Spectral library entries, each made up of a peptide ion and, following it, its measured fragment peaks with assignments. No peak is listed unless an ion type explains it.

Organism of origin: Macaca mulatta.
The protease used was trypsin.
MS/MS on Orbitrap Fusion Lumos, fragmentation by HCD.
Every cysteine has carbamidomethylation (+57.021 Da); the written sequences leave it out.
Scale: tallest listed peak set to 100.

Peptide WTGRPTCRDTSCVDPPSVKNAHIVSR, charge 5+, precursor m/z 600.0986
{159.091, 8} (imm W);
{175.118, 4} (y1);
{361.219, 8} (y3);
{403.236, 11} (y11(3+));
{435.587, 77} (y12(3+));
{462.775, 4} (y8(2+));
{474.303, 8} (y4);
{555.823, 10} (y10(2+));
{604.350, 45} (y11(2+));
{611.366, 6} (y5);
{652.877, 57} (y12(2+));
{659.805, 4} (b11(2+));
{682.399, 5} (y6);
{731.303, 5} (b12-NH3(2+));
{739.817, 17} (b12(2+));
{789.353, 5} (b13(2+));
{796.440, 11} (y7);
{838.359, 6} (b14-NH3(2+));
{846.866, 100} (b14(2+));
{924.544, 5} (y8)
Estimated probability: 0.99

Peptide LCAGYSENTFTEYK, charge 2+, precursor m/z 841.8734
{147.113, 18} (y1);
{204.081, 20} (internal CA-CO);
{232.076, 15} (internal CA);
{246.128, 32} (a2);
{274.123, 86} (b2);
{289.098, 39} (internal CAG);
{310.178, 37} (y2);
{345.161, 18} (b3);
{402.183, 9} (b4);
{421.211, 9} (y3-H2O);
{439.223, 10} (y3);
{540.270, 39} (y4);
{687.340, 26} (y5);
{788.387, 19} (y6);
{902.435, 34} (y7);
{1031.468, 29} (y8);
{1118.508, 97} (y9);
{1281.576, 27} (y10);
{1338.598, 82} (y11);
{1391.626, 12} (y12-H2O);
{1409.637, 100} (y12)
Estimated probability: 0.99

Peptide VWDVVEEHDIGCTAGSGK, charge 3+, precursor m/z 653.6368
{159.092, 28} (imm W);
{187.107, 19} (y2-NH3);
{204.135, 13} (y2);
{215.104, 18} (internal DV);
{258.161, 52} (a2);
{286.157, 27} (b2);
{302.114, 24} (internal WD);
{401.181, 22} (b3);
{607.262, 16} (y12-H2O(2+));
{680.316, 14} (y7);
{680.791, 23} (y13(2+));
{730.333, 34} (y14(2+));
{737.325, 40} (y8);
{779.872, 17} (y15(2+));
{780.366, 29} (y15(2+) M+1);
{837.376, 100} (y16(2+));
{930.423, 50} (y17(2+));
{965.438, 18} (y10);
{1102.500, 40} (y11);
{1231.547, 17} (y12);
{1360.568, 22} (y13)
Estimated probability: 0.99

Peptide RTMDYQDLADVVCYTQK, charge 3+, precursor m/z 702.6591
{244.094, 6} (internal QD);
{258.147, 5} (y2-NH3);
{275.172, 6} (y2);
{300.156, 6} (internal DLA);
{376.219, 15} (y3);
{389.196, 6} (b3);
{398.176, 4} (b6(2+));
{455.690, 16} (b7(2+));
{504.224, 30} (b4);
{512.233, 5} (b8(2+));
{539.282, 12} (y4);
{667.288, 23} (b5);
{699.313, 41} (y5);
{795.345, 17} (b6);
{798.382, 53} (y6);
{893.345, 6} (b7-NH3);
{897.446, 16} (y7);
{910.373, 100} (b7);
{1012.477, 35} (y8);
{1023.457, 19} (b8);
{1083.516, 33} (y9);
{1094.498, 8} (b9);
{1209.521, 44} (b10)
Estimated probability: 0.99